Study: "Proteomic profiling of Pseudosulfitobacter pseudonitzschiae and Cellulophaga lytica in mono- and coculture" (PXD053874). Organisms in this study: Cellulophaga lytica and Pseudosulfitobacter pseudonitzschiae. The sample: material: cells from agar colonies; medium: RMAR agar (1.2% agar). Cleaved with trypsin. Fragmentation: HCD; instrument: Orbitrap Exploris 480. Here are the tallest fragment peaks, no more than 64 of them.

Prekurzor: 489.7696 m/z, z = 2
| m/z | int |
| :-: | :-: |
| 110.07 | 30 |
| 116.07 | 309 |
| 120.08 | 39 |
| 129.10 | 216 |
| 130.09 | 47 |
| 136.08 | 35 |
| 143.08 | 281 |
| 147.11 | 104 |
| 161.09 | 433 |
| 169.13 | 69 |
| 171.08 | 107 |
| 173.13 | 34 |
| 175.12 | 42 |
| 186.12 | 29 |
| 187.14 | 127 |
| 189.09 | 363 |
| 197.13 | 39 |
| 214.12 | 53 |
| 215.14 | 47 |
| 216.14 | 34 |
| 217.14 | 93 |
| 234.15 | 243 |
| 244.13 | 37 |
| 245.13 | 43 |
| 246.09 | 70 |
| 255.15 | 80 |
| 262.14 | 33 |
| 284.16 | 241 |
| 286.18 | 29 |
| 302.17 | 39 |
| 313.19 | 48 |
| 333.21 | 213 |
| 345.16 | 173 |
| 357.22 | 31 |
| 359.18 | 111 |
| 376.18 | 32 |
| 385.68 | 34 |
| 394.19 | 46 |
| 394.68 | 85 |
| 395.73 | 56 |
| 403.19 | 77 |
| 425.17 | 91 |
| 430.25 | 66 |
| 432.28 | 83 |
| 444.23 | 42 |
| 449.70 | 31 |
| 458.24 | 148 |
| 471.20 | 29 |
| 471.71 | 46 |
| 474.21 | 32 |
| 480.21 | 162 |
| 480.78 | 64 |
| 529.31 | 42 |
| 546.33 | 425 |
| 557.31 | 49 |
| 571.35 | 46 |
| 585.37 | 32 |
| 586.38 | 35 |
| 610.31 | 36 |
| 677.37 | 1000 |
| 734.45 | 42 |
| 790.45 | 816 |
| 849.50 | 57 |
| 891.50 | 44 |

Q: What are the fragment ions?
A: y1 +K at 147.11, y2 +S at 234.15, y3 +V at 333.21, y4 +V at 432.28, y5 +N at 546.33, y6 +M at 677.37, y7 +L at 790.45, y7^2 at 395.73, y8 +T at 891.50, b2 +ST at 189.09, b3 +L at 302.17, y1-18 at 129.10, y1-17 at 130.09, y2-18 at 216.14, b2-18 at 171.08, b3-18 at 284.16, a2 at 161.09, int NV-28 at 186.12, int TL-28 at 187.14, int TL-18 at 197.13, int NV at 214.12, int TL at 215.14, int LM-28 at 217.14, int LM at 245.13, int MN at 246.09, int VVS at 286.18, int NVV at 313.19, int MNV at 345.16, int LMN at 359.18, int LMNV at 458.24

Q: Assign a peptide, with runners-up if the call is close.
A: STLMNVVSK
Confidence: 0.99

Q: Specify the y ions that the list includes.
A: y1, y2, y3, y4, y5, y6, y7 and y8.

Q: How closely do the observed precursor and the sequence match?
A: The mass error is +3.1 ppm, as the calculated m/z is 489.7681.

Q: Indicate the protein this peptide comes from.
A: GTPase HflX (hflX, F0R9R2, Cellulophaga lytica), residues 213 to 221.